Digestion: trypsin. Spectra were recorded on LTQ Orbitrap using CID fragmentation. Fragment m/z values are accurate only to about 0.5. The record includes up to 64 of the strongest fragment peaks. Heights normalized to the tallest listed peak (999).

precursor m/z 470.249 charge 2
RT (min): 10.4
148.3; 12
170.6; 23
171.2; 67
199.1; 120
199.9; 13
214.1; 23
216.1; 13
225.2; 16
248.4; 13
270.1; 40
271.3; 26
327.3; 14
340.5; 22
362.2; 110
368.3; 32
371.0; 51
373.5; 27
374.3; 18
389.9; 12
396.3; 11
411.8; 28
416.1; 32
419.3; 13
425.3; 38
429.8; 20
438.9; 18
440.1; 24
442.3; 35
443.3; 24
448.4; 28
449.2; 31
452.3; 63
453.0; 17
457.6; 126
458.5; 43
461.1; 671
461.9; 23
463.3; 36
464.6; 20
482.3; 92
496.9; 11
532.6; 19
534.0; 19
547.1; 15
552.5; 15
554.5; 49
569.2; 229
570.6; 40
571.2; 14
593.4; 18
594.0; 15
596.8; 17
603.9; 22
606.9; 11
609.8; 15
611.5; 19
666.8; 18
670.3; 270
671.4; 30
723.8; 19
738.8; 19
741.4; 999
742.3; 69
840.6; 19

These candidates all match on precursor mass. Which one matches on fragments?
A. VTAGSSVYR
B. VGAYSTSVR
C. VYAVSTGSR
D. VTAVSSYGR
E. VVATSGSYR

Best fit: E
The counts of b and y ions that match are 3 for A, 2 for B, 1 for C, 5 for D and 10 for E.

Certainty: very high
Explained peaks:
425.3: y3
482.3: y4
569.2: y5
670.3: y6
741.4: y7
199.1: b2
270.1: b3
362.2: y7-18^2
440.1: b5-18
171.2: a2
461.1: p-18^2
671.4: y6 M+1
742.3: y7 M+1